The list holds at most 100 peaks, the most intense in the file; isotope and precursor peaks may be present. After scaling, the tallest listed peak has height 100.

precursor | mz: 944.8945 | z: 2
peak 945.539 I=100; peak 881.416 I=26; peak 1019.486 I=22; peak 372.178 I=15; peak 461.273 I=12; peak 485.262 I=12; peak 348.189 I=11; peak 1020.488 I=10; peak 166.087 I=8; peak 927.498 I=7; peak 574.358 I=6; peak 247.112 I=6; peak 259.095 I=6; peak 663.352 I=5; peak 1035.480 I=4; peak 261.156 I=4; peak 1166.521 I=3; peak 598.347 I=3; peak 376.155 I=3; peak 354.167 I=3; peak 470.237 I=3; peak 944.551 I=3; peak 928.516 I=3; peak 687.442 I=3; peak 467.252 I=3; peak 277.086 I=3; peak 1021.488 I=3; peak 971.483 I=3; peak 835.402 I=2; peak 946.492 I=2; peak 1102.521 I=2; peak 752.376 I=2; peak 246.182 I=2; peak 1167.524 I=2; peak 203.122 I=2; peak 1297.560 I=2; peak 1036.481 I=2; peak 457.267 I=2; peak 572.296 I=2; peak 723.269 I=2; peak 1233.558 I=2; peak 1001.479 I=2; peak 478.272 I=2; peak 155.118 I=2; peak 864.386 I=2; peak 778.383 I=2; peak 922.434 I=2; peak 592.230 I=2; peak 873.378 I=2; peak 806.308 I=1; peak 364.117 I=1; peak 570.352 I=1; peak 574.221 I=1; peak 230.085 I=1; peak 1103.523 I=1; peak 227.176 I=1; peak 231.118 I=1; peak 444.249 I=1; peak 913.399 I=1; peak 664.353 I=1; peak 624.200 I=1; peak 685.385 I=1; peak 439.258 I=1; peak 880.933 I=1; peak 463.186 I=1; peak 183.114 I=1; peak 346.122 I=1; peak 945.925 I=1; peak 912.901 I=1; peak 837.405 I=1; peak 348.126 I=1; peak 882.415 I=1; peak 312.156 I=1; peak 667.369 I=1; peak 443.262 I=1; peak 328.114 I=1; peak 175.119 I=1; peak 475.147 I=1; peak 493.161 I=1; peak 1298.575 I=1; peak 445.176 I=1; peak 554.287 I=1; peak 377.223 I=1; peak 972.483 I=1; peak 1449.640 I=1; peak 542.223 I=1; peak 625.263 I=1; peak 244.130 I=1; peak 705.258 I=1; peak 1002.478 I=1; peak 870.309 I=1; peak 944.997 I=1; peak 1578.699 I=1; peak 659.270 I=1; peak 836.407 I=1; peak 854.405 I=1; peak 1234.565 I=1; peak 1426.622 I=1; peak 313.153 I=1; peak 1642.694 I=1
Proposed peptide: VM(ox)ESEMM(ox)PSGDGQTMVK
Chance of being right: 0.99
Modified residues: oxidation on M2 and oxidation on M7
Monoisotopic mass: 1887.7723 Da
Precursor error: +1.2 ppm
Matched intensity: 26%
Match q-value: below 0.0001
Residues the ladder does not order: V1-M2, G12-Q13, V16-K17
Interpreted peaks:
- 246.182: y2+
- 377.223: y3+
- 478.272: y4+
- 663.352: y6+
- 778.383: y7+
- 835.402: y8+
- 922.434: y9+
- 1019.486: y10+
- 1166.521: y11+
- 1297.560: y12+
- 1642.694: y15+
- 247.112: b2+
- 376.155: b3+
- 463.186: b4+
- 592.230: b5+
- 723.269: b6+
- 870.309: b7+
- 1001.479: y10-H2O+
- 1102.521: y11-CH4SO+
- 1233.558: y12-CH4SO+
- 1449.640: y14-CH4SO+
- 183.114: b2-CH4SO+
- 312.156: b3-CH4SO+
- 445.176: b4-H2O+
- 574.221: b5-H2O+
- 659.270: b6-CH4SO+
- 705.258: b6-H2O+
- 806.308: b7-CH4SO+
- 912.901: prec-CH4SO++
- 348.126: internal SEM
- 364.117: internal M(ox)ES
- 493.161: internal M(ox)ESE
- 542.223: internal PSGDGQ
- 664.353: y6+ M+1
- 836.407: y8+ M+1
- 913.399: prec-CH4SO++ M+1
- 1002.478: y10-H2O+ M+1
- 1020.488: y10+ M+1
- 1021.488: y10+ M+2
- 1103.523: y11-CH4SO+ M+1
- 1167.524: y11+ M+1
- 1234.565: y12-CH4SO+ M+1

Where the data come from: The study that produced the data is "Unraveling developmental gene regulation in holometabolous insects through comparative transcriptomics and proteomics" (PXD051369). Sample origin: Bombyx mori. Cryo-milled whole animals lysed in LDS/DTT, short NuPAGE gel run, in-gel trypsin digestion, C18 StageTips; 50 cm C18 nanoLC, Orbitrap Exploris 480, positive mode, top-20 DDA; MaxQuant LFQ. Sample conditions: material: whole animal; time: pupa, day 3 post-pupation; stage: pupa. Peptides were produced with trypsin as the protease. Mass spectrometer Orbitrap Exploris 480, fragmentation HCD.